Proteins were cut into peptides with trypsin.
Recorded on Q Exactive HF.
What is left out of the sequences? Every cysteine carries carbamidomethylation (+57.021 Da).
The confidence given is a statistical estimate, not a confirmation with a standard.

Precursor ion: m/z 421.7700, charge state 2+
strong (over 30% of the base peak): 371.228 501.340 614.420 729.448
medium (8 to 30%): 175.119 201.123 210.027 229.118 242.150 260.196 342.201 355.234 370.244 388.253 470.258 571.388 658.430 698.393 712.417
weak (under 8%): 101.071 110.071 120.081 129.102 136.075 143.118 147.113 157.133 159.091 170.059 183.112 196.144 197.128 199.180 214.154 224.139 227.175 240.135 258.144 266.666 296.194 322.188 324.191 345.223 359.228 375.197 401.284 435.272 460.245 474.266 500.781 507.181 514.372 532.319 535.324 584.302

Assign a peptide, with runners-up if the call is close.
LDLIQLK
Estimated confidence: 99%

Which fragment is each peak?
101.07: imm(Q); 129.10: y1-H2O; 147.11: y1; 199.18: internal LI-CO; 201.12: a2; 214.15: internal IQ-CO; 227.18: internal LI; 229.12: b2; 242.15: internal IQ; 260.20: y2; 324.19: b3-H2O; 342.20: b3; 355.23: internal LIQ; 370.24: y3-H2O; 371.23: y3-NH3; 388.25: y3; 470.26: internal DLIQ; 501.34: y4; 614.42: y5; 712.42: y6-NH3; 729.45: y6

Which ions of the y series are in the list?
y1, y2, y3, y4, y5 and y6.

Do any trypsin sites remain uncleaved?
None present.